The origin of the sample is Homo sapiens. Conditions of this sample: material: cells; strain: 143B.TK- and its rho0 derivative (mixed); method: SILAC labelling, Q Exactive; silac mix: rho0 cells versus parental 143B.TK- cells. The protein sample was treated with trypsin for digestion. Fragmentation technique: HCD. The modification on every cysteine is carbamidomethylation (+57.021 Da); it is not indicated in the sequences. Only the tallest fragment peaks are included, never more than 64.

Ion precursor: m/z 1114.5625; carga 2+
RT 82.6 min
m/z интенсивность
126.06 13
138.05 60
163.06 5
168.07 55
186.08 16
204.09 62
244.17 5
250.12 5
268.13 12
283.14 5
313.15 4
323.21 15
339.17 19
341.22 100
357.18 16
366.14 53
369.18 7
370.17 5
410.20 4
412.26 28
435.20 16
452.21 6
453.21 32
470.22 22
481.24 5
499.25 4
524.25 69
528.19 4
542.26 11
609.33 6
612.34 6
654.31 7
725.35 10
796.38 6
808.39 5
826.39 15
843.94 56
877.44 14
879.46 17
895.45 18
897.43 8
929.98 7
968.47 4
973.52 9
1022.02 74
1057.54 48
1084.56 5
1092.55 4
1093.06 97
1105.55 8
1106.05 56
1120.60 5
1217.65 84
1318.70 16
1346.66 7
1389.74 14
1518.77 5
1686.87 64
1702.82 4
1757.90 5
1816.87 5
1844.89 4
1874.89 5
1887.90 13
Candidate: [Carbamyl]-AAPSTAPAEATPPKPGEAEAPPK
Reliability: 0.99
Mods: carbamylation on the N-terminus | Elemental formula: C97H154N26O34 | Calculated monoisotopic mass: 2227.1121 Da | Error: -0.7 ppm | Matched intensity: 61% | Cleavages seen: 16 of 22 | Protein match: BAG family molecular chaperone regulator 3 (BAG3, O95817) | Protein's organism: Homo sapiens | Precursor neutral mass: 2227.110 Da | Stretches of unproven order: P7-A8, P13-K14, P15-E17, A18-E19, P22-K23
Peak annotations: 244.17 [y2] | 283.14 [b3] | 323.21 [y3-H2O] | 341.22 [y3] | 357.18 [internal APST] | 369.18 [internal APAE] | 370.17 [b4] | 412.26 [y4] | 453.21 [b5-H2O] | 470.22 [internal PAEAT] | 524.25 [b6-H2O] | 542.26 [b6] | 609.33 [y12++] | 612.34 [y6] | 843.94 [y17++] | 877.44 [y9-H2O] | 879.46 [y18++] | 895.45 [y9] | 929.98 [y19++] | 1022.02 [y21++] | 1057.54 [y22++] | 1105.55 [parent-H2O++] | 1106.05 [parent-NH3++] | 1120.60 [y11] | 1217.65 [y12] | 1318.70 [y13] | 1389.74 [y14] | 1518.77 [y15] | 1686.87 [y17] | 1757.90 [y18] | 1816.87 [b19] | 1887.90 [b20]